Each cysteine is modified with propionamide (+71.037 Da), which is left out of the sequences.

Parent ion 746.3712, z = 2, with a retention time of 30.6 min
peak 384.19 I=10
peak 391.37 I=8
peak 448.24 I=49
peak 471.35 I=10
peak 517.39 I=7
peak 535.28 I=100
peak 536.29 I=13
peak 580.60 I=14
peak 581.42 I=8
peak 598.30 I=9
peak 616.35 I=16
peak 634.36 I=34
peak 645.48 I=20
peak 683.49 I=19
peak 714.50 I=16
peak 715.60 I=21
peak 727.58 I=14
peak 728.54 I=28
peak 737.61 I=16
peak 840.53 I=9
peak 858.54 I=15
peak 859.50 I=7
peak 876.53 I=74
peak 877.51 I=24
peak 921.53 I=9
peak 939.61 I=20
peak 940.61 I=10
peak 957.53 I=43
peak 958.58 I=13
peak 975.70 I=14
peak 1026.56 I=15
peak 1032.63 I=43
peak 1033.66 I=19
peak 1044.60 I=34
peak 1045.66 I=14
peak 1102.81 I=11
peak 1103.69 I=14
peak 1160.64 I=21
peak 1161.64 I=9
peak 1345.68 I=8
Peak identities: 391.37 y_3; 448.24 y_4; 535.28 y_5; 536.29 y_5 M+1; 598.30 b_6-H2O; 616.35 b_6; 634.36 y_6; 645.48 y_12++; 737.61 prec-H2O++; 840.53 b_8-H2O; 858.54 b_8; 876.53 y_8; 877.51 y_8 M+1; 939.61 b_9-H2O; 940.61 b_9-H2O M+1; 957.53 b_9; 975.70 y_9; 1026.56 b_10-H2O; 1032.63 y_10; 1033.66 y_10 M+1; 1044.60 b_10; 1045.66 b_10 M+1; 1160.64 y_11; 1161.64 y_11 M+1; 1345.68 b_13
Putative peptide: TTEQGVELVSGPM[Oxidation]K (confident)
PTMs: oxidation on M13 | Intensity explained: 76% | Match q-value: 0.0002 | Neutral mass: 1490.728 Da

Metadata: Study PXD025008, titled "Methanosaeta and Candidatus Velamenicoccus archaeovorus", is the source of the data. Sample details: run type: fraction series; organism: Methanosaeta and Candidatus Velamenicoccus archaeovorus (enrichment culture); material: cells; medium: methanogenic medium with limonene as carbon source; extract: 10 000 S pellet (10kS cells); fraction: gel slice 02. enzyme=trypsin. MS instrument: LTQ Orbitrap Velos | fragmentation: CID. Fragments were measured at unit resolution, so match them within 0.5 m/z.